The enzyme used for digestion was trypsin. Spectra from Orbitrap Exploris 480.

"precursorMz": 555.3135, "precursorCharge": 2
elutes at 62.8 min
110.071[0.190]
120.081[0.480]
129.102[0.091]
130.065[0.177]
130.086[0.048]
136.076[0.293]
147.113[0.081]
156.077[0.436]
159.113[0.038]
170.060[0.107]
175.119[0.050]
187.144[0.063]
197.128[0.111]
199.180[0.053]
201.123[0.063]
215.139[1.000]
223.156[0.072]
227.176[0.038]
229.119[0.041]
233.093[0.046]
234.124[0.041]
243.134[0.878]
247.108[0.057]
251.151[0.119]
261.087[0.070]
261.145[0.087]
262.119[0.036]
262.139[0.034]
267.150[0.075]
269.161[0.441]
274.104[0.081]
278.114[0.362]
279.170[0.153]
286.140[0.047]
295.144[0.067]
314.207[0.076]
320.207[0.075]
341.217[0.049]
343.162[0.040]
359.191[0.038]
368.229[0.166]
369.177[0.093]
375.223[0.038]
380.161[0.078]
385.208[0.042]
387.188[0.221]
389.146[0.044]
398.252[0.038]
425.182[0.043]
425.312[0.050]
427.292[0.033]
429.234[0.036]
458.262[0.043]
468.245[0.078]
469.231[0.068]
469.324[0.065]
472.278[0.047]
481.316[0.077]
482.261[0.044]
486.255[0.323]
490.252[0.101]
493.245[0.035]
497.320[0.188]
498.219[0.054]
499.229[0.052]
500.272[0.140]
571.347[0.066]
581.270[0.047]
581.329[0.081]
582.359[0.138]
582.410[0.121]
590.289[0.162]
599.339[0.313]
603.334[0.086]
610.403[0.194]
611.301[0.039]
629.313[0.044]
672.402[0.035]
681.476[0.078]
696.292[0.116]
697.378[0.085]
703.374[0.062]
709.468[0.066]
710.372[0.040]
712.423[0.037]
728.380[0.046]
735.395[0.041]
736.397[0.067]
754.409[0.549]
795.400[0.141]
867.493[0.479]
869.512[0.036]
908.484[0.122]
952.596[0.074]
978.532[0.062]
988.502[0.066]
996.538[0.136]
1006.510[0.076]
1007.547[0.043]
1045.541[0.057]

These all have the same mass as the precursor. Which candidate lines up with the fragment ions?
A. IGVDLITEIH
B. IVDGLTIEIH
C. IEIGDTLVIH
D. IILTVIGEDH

C.

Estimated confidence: firm, 99%
Interpreted peaks: y1 = 156.077, y2 = 269.161, y3 = 368.229, y4 = 481.316, y5 = 582.359, y6 = 697.378, y7 = 754.409, y8 = 867.493, y9 = 996.538, b2 = 243.134, b6 = 629.313, y2-H2O = 251.151, y7-H2O = 736.397, y9-H2O = 978.532, b6-H2O = 611.301, a2 = 215.139, internal GDT = 274.104, internal IGD = 286.140, internal TLV = 314.207, internal IGDT = 387.188, internal TLVI = 427.292, internal DTLV = 429.234, immonium H = 110.071